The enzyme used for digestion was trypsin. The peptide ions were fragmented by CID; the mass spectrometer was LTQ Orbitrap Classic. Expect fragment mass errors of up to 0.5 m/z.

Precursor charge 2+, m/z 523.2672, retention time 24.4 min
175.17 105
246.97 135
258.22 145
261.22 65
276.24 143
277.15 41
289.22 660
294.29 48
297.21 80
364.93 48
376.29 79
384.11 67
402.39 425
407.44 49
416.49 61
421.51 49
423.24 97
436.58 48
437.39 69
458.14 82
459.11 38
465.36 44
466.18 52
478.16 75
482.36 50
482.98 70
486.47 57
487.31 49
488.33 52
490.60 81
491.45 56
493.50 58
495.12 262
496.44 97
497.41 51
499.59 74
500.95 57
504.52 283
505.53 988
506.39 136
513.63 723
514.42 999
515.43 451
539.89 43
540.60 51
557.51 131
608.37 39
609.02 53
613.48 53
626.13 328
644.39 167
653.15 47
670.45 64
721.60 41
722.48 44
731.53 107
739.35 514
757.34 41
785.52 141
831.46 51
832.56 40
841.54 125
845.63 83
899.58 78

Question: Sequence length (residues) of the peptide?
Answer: 9 residues.

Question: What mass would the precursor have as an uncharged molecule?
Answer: 1044.520 Da; that is (m/z − 1.00728) times 2.

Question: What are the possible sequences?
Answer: EANSELINR
ID confidence: 99%

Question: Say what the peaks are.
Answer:
175.17 → y1
258.22 → y4++
289.22 → y2
297.21 → b3-H2O
402.39 → y3
423.24 → y7++
514.42 → precursor-H2O++
515.43 → y4
644.39 → b6 or y5
731.53 → y6
845.63 → y7
899.58 → y8-NH3

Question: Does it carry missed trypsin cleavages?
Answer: None.

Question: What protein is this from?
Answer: GDYXXLXY domain-containing protein (KQP74_06325, A0AB38UH27), residues 61 to 69 (other genes whose proteins hold it: 10).

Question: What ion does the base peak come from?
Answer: The signal at m/z 514.42 corresponds to precursor-H2O++, namely the whole peptide after loss of water.